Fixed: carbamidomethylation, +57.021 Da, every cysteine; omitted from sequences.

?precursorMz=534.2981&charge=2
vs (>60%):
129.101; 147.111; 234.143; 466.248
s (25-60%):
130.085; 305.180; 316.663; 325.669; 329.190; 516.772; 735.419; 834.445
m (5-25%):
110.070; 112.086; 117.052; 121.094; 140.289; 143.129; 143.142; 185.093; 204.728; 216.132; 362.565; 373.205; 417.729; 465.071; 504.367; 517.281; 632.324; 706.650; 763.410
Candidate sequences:
  ATRHPSIASK (high)
Modified residues: none; Formula: C45H78N16O14; Theoretical neutral mass: 1066.5883 Da; Matched intensity: 79%; Bond coverage: 6 of 9; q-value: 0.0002; From protein: Large ribosomal subunit protein uL23 (rplW, Q9L0D8); Location: 2-11; Measured neutral mass: 1066.582 Da
Fragment ions: 110.070 [immonium H] | 112.086 [immonium R-NH3] | 129.101 [y1-H2O] | 130.085 [y1-NH3] | 147.111 [y1] | 216.132 [y2-H2O] | 234.143 [y2] | 305.180 [y3] | 316.663 [b6-H2O(2+)] | 325.669 [b6(2+)] | 329.190 [b3] | 373.205 [b7-H2O(2+)] | 417.729 [b8(2+)] | 466.248 [b4] | 632.324 [b6-H2O] | 735.419 [a7] | 763.410 [b7] | 834.445 [b8]

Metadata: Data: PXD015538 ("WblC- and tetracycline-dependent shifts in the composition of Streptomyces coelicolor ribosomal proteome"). The biological source of the sample is Streptomyces coelicolor A3(2). Experimental condition: strain: A3(2); material: 70S ribosome fraction; genotype: wild type; treatment: untreated. Protein cleavage by trypsin. Instrument and fragmentation method: Q Exactive, HCD.